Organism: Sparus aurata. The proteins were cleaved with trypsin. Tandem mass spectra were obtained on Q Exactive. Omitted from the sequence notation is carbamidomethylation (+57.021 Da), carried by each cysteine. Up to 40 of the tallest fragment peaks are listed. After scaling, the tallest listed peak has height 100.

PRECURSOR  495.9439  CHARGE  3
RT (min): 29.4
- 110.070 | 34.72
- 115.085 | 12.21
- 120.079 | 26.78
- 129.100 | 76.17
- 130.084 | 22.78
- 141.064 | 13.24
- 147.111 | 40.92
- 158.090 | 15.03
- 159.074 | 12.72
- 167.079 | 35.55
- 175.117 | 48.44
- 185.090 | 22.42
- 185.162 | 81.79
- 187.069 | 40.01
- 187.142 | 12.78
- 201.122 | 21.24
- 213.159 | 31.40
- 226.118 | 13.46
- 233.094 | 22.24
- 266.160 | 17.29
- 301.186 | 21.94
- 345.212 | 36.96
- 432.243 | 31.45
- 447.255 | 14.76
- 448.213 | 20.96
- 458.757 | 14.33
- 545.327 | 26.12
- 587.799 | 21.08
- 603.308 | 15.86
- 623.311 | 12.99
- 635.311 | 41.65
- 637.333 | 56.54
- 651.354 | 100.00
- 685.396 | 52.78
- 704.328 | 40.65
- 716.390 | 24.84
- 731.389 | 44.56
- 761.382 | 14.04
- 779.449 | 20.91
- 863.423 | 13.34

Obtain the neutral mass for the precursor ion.
The calculation (m/z − 1.00728) × 3 returns 1484.810 Da.

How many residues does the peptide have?
Residue count: 12.

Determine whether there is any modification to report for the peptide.
No, none.

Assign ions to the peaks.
{"175.117": "y_1+ +R", "651.354": "y_5+", "779.449": "y_6+ +K", "458.757": "y_7++ +H", "587.799": "y_9++ +EE", "637.333": "y_10++ +V", "213.159": "b_2+ +VI", "158.090": "y_1-NH3+", "185.162": "a_2+", "110.070": "imm. H"}

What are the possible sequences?
VIVEEHKPHIER
Probability: 99%
Could also be: none in contention

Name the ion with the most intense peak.
Ion y_5+ is the peak at m/z 651.354: the last 5 residues (PHIER), charge 1+.

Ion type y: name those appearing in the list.
y1, y5, y6, y7, y9 and y10.

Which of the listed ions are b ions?
b2.